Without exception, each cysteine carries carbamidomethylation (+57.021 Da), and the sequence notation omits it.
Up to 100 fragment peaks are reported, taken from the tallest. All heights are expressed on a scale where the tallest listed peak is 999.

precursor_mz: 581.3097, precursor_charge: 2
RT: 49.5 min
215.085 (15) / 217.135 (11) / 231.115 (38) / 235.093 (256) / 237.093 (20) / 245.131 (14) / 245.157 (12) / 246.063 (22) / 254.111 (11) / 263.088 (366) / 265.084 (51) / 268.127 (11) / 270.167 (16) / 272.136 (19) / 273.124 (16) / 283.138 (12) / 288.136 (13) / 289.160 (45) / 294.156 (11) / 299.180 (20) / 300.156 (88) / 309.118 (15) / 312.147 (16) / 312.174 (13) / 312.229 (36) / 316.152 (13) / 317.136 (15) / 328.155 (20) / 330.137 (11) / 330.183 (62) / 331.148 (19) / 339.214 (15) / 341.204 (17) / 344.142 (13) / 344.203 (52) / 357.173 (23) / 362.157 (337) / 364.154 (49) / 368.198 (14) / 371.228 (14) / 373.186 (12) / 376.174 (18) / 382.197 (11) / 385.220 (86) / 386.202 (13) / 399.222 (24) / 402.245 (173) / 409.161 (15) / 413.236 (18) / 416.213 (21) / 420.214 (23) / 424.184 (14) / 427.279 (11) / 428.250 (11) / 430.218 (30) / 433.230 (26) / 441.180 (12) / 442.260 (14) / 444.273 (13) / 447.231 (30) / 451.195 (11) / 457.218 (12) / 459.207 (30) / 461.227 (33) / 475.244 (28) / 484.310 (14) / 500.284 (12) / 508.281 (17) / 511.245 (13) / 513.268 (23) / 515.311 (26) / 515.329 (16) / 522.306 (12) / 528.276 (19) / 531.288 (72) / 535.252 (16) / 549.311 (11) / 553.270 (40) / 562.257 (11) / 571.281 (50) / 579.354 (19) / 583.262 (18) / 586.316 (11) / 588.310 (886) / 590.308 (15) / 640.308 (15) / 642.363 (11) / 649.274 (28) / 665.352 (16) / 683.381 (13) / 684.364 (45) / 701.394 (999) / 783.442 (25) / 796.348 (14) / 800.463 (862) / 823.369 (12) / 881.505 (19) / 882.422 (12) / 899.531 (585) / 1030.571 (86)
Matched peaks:
289.160 → y3
402.245 → y4
531.288 → y5
588.310 → y6
701.394 → y7
800.463 → y8
899.531 → y9
1030.571 → y10
263.088 → b2
362.157 → b3
461.227 → b4
272.136 → y3-NH3
385.220 → y4-NH3
571.281 → y6-NH3
683.381 → y7-H2O
684.364 → y7-NH3
783.442 → y8-NH3
344.142 → b3-H2O
235.093 → a2
433.230 → a4
231.115 → int. MV
300.156 → int. LGE
312.229 → int. VVL
330.183 → int. MVV
399.222 → int. VLGE
Possible peptides:
#1 MMVVLGELGGR, 0.99
PTMs: none
Elemental formula: C49H88N14O14S2
Calculated monoisotopic mass: 1160.6046 Da
Error: +0.2 ppm
Bonds covered: 8 of 10
Precursor neutral mass: 1160.605 Da
Order not shown by the fragments: G9-R11

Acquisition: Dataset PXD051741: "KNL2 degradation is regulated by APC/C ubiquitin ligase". This sample is of Arabidopsis thaliana origin. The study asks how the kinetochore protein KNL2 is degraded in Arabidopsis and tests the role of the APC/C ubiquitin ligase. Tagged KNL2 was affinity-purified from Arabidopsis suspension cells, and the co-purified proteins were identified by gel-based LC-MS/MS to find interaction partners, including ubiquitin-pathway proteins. Sample details: extract: IgG bead affinity purification, in-gel tryptic digest. Enzymatic digestion was performed using trypsin. Spectra from maXis.